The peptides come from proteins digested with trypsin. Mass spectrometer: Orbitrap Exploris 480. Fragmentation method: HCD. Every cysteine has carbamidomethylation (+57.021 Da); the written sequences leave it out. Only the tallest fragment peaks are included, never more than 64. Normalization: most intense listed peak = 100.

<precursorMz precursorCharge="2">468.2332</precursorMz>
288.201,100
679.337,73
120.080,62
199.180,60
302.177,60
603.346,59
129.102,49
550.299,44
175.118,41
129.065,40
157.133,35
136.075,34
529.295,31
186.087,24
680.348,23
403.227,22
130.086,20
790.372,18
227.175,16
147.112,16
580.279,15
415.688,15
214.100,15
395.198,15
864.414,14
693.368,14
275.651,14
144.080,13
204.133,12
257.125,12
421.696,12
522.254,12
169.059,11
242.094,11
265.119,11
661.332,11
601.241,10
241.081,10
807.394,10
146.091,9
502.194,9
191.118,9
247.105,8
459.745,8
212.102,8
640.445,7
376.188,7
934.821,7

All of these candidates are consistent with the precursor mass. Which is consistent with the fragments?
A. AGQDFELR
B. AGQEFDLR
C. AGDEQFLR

Pick B, AGQEFDLR.

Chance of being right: 0.99
Fragment annotation: 288.201 y2, 679.337 y5, 120.080 imm(F), 550.299 y4, 175.118 y1, 129.065 b2, 186.087 internal GQ, 403.227 y3, 790.372 y6-NH3, 395.198 y6-H2O++, 864.414 y7, 275.651 y4++, 257.125 b3, 661.332 y5-H2O, 807.394 y6